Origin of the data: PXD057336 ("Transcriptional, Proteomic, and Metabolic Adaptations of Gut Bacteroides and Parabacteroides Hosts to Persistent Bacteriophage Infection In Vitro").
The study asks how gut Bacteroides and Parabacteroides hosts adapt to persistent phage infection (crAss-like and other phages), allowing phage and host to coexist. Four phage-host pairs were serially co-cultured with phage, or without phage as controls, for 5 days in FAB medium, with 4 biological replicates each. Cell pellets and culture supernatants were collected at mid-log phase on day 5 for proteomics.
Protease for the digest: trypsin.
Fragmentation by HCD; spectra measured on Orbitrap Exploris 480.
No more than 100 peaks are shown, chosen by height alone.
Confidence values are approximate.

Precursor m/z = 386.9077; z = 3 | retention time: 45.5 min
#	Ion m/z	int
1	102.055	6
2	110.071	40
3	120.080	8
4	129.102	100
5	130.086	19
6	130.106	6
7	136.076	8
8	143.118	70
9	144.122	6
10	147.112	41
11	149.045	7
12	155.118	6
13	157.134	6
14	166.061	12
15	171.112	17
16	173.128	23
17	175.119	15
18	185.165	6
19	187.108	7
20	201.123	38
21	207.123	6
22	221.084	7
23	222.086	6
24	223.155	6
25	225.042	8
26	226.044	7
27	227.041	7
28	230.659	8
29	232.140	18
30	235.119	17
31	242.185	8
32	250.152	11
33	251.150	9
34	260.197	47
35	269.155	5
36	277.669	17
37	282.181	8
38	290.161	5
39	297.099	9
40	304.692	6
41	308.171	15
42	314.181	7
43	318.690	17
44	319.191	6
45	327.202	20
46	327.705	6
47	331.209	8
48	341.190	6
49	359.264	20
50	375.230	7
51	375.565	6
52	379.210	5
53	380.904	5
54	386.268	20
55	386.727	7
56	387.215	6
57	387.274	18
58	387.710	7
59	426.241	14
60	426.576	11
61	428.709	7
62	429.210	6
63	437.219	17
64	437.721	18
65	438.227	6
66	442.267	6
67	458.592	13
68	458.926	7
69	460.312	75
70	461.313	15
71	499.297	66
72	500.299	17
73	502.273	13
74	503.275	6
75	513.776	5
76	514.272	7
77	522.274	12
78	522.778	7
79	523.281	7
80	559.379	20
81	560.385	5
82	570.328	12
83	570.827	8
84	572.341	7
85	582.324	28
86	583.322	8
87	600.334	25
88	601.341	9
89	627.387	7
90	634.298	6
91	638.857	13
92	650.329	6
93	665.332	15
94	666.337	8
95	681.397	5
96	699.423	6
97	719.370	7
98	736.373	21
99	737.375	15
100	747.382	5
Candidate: KLAEGTVTVIK
Estimated confidence: almost certain
PTMs: none
Monoisotopic mass: 1157.7020 Da
Matched intensity: 33%
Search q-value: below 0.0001
Neutral mass: 1157.701 Da
Annotation: immonium E 102.055, y(1)-18 129.102, y(1)-17 130.086, y(1)-18 iso1 130.106, y(1) 147.112, y(4)^2+ 230.659, b(2) 242.185, y(2) 260.197, y(3) 359.264, precursor-18^3+ 380.904, b(4) 442.267, y(4) 460.312, y(4) iso1 461.313, y(5) 559.379, y(5) iso1 560.385, a(6) 572.341, b(6)-18 582.324, b(6)-18 iso1 583.322, b(6) 600.334, b(6) iso1 601.341, b(7)-18 681.397
Apparently also in the isolation window: LGIHAYGNVGR/3 at m/z 386.21, with b(2) 171.112, y(1) 175.119, y(2) 232.140, y(3) 331.209, y(5) 502.273, y(6) 665.332, y(7) 736.373